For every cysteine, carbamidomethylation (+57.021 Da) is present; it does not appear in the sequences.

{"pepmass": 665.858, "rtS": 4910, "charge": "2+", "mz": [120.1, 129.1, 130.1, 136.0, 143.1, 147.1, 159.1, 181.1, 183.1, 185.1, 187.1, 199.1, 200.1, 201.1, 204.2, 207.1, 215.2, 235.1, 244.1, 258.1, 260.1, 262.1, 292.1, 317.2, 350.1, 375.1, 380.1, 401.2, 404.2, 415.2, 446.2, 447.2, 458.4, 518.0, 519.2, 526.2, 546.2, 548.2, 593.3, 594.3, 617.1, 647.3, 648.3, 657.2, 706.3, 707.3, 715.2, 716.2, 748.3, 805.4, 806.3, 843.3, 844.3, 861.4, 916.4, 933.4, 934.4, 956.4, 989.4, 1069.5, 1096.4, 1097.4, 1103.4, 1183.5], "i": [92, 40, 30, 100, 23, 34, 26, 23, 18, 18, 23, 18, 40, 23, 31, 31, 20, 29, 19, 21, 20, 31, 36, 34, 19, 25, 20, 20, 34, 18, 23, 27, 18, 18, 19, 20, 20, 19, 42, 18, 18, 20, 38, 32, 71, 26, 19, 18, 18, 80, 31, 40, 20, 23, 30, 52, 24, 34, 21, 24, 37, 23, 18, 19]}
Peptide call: FSYQVLFEGIK
Certainty: secure
PTMs: none
Elemental formula: C65H95N13O17
Calculated mass: 1329.6969 Da
Matched intensity: 41%
Protein: MAM and LDL-receptor class A domain-containing protein 1-like (A0A913XHN7)
Stretches of unproven order: none
Ions assigned: [(129.1, "y1-H2O"), (136.0, "imm. Y"), (147.1, "y1"), (207.1, "a2"), (235.1, "b2"), (260.1, "y2"), (317.2, "y3"), (380.1, "b3-H2O"), (446.2, "y4"), (526.2, "b4"), (593.3, "y5"), (594.3, "y5 13C"), (706.3, "y6"), (707.3, "y6 13C"), (805.4, "y7"), (806.3, "y7 13C"), (933.4, "y8"), (934.4, "y8 13C"), (1096.4, "y9"), (1097.4, "y9 13C"), (1183.5, "y10")]

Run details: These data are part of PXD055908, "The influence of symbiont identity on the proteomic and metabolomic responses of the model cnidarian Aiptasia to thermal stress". The sample comes from Exaiptasia diaphana. Sample details: material: host tissue fraction (symbionts removed). Peptides were produced with trypsin as the protease. Fragmentation by HCD; spectra measured on Orbitrap Fusion Lumos. Low-resolution MS/MS; allow 0.5 m/z on fragment masses.